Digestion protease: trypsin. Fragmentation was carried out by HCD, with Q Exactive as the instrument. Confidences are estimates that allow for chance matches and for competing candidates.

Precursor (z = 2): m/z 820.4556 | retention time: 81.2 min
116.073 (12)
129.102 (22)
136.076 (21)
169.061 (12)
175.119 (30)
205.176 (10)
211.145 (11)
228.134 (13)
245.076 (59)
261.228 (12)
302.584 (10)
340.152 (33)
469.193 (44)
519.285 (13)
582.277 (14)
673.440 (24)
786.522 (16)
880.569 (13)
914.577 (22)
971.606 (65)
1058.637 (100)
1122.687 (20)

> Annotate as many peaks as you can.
[(1058.637, "y11"), (971.606, "y10"), (245.076, "internal DE"), (469.193, "b4"), (340.152, "b3"), (175.119, "y1"), (673.440, "y6"), (914.577, "y9"), (786.522, "y7"), (582.277, "b5")]

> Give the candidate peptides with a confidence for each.
1. [Gln->pyro-Glu]-QLDELSGGAISAVLKR, 99%

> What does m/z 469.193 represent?
m/z 469.193 is due to b4, that is, the first 4 residues (QLDE), charge 1+.

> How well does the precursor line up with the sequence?
The calculated m/z comes out at 820.4543, for an error of +1.6 ppm.